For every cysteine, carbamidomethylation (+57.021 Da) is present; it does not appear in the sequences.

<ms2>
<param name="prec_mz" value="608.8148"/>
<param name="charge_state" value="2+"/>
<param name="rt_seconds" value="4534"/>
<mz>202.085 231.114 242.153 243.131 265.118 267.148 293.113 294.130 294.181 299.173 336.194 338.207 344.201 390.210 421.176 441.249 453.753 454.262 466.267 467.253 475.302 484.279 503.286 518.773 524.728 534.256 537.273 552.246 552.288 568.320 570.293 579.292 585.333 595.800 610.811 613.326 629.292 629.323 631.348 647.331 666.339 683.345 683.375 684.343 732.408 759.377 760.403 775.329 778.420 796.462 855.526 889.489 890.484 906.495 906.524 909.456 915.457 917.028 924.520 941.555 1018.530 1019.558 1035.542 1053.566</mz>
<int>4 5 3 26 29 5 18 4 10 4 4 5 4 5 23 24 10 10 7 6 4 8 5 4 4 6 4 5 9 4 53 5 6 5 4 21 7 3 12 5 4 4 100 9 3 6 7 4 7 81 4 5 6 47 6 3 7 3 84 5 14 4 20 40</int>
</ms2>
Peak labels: 294.181 (y(2) +FK); 441.249 (y(3) +F); 570.293 (y(4) +E); 683.375 (y(5) +L); 796.462 (y(6) +L); 924.520 (y(7) +Q); 1053.566 (y(8) +E); 293.113 (b(2) +YE); 421.176 (b(3) +Q); 534.256 (b(4) +L); 552.288 (y(4)-H2O); 518.773 (y(8)-NH3^2); 629.323 (b(5)-H2O); 265.118 (a(2)); 484.279 (internal EQLL); 503.286 (internal LLEF); 537.273 (internal LEFF)
Plausible peptides:
- YEQLLEFFK - firm
Calculated monoisotopic mass: 1215.6176 Da
Error: -2.1 ppm
Explained intensity: 59%
Stretches of unproven order: F8-K9

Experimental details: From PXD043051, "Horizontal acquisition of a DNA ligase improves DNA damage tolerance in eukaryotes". Material from Adineta vaga was analysed. Digestion: trypsin. The mass spectrometer used for acquisition was timsTOF Pro.